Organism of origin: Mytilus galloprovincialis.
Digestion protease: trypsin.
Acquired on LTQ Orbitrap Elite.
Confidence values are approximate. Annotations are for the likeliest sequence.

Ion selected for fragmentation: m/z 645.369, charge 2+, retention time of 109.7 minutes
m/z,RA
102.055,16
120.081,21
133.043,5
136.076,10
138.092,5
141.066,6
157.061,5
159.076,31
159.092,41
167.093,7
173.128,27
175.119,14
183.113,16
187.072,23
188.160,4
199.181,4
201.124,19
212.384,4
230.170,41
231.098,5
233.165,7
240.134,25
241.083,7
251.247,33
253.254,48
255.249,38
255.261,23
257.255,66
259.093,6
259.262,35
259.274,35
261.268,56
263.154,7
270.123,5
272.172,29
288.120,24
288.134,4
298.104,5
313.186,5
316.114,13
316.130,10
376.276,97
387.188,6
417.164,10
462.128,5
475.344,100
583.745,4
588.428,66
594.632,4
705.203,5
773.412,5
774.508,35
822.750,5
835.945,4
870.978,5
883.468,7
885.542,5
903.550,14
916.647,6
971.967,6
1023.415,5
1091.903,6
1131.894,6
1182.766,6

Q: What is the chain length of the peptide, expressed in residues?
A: 9 amino acid residues.

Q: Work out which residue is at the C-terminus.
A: Residue: lysine (K).

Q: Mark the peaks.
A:
376.28	y1+ +K[+229.1629]
475.34	y2+ +V
588.43	y3+ +L
774.51	y4+ +W
903.55	y5+ +E
201.12	b2+ +VT
387.19	b4+ +GE
885.54	y5-H2O+
183.11	b2-H2O+
240.13	b3-H2O+
173.13	a2+
288.12	internal-TGE
298.10	internal-GEE-H2O
316.11	internal-GEE
417.16	internal-TGEE
102.06	E immonium
159.09	W immonium
230.17	tag ion

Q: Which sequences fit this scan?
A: VTGEEWLVK[+229.1629] 0.99

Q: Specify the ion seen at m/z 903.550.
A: What appears at m/z 903.550 is y5+, namely the last 5 residues (EWLVK), charge 1+.

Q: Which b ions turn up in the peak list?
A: b2 and b4.

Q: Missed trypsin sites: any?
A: No site was missed.